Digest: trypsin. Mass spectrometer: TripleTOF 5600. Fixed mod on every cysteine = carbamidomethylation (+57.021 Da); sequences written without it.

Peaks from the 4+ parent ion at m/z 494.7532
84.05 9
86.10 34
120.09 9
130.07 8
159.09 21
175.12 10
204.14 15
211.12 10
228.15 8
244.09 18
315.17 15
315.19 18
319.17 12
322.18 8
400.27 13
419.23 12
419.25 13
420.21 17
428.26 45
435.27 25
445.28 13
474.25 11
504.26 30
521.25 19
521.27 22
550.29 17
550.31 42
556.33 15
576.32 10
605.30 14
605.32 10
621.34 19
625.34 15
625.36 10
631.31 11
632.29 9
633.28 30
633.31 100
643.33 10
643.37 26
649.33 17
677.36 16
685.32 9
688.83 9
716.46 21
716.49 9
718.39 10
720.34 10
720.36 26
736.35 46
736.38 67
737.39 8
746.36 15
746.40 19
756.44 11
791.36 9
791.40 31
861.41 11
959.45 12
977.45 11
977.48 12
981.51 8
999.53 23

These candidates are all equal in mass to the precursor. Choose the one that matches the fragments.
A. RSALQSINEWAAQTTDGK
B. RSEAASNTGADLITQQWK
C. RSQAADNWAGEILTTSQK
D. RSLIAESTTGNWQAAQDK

A, namely RSALQSINEWAAQTTDGK. Counting the matched b and y ions gives 12 for A, 0 for B, 0 for C and 0 for D.

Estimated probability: 99%
Explained peaks: 428.26 b4; 86.10 Imm-L/I; 791.40 y8; 720.36 y7; 643.37 b6; 999.53 b9; 159.09 Imm-W; 521.25 y5; 315.19 b3; 420.21 y4; 649.33 y6; 556.33 b5; 315.17 internal-SIN; 625.34 b6-H2O; 204.14 y2; 400.27 a4; 319.17 y3; 977.48 y9; 959.45 y9-H2O; 631.31 y6-H2O; 756.44 b7; 632.29 y6-NH3; 981.51 b9-H2O; 322.18 b6^2